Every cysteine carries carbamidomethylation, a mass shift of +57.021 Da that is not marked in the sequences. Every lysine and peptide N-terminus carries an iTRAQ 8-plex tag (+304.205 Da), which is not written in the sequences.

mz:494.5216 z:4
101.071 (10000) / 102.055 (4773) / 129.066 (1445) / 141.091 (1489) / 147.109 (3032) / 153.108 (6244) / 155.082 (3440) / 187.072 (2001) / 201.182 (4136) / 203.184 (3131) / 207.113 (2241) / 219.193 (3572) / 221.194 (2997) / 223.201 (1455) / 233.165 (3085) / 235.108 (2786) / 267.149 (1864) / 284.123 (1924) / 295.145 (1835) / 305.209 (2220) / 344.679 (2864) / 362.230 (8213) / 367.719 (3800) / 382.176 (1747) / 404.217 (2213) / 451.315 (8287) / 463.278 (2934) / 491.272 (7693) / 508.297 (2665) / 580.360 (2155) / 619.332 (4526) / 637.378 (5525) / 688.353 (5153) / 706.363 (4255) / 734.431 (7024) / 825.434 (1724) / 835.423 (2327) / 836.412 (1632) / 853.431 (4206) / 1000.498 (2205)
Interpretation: GEQSFFLQPGEK (almost certain, 99%)
Elemental formula: C76[13C]14H139N21[15N]2O26
Monoisotopic mass: 1974.0672 Da
Mass error: -5.0 ppm
Intensity explained: 75%
Bonds covered: 10 of 11
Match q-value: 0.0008
Source protein: Major vault protein (MVP, A0A452DVK6)
Residues: 304-315
Precursor neutral mass: 1974.057 Da
Annotation:
| m/z | ion |
|---|---|
| 451.32 | y1 |
| 580.36 | y2 |
| 637.38 | y3 |
| 734.43 | y4 |
| 367.72 | y4^2+ |
| 404.22 | y11^4+ |
| 362.23 | b1 |
| 491.27 | b2 |
| 619.33 | b3 |
| 706.36 | b4 |
| 853.43 | b5 |
| 1000.50 | b6 |
| 688.35 | b4-18 |
| 835.42 | b5-18 |
| 836.41 | b5-17 |
| 463.28 | a2 |
| 825.43 | a5 |
| 155.08 | PG internal |
| 187.07 | GE internal |
| 207.11 | SF-28 internal |
| 235.11 | SF internal |
| 267.15 | FF-28 internal |
| 284.12 | PGE internal |
| 295.15 | FF internal |
| 382.18 | SFF internal |
| 101.07 | immonium Q |
| 102.06 | immonium E |
| 305.21 | whole tag |

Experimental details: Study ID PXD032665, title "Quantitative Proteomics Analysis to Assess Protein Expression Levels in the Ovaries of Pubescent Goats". Species of origin: Capra hircus. Conditions of this sample: strain: Anhui white goat; material: ovary; itraq mix: prepubertal and pubertal ovaries. Digestion protease: trypsin. Instrument of acquisition: Q Exactive HF.